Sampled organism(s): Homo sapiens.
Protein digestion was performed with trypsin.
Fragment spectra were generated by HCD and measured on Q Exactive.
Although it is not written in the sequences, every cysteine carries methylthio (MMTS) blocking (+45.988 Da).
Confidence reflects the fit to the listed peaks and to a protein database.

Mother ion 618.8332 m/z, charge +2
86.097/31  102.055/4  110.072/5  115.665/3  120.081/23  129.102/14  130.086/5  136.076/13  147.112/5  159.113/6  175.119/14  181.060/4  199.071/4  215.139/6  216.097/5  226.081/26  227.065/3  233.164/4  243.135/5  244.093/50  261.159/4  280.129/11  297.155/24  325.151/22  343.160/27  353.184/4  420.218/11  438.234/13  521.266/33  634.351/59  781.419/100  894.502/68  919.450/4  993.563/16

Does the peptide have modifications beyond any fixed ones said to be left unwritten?
No, none to report.

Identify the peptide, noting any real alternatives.
ENVLFLTSGTR
Estimated confidence: confident, 99%

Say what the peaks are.
y1 = 175.119; y4 = 420.218; y5 = 521.266; y6 = 634.351; y7 = 781.419; y8 = 894.502; y9 = 993.563; b2 = 244.093; b3 = 343.160; b2-H2O = 226.081; b2-NH3 = 227.065; b3-H2O = 325.151; b4-H2O = 438.234; a1 = 102.055; a2 = 216.097; internal-LT = 215.139; internal-LF-CO = 233.164; internal-LF = 261.159; L/I immonium = 86.097; F immonium = 120.081

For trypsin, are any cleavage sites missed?
Missed sites: 0.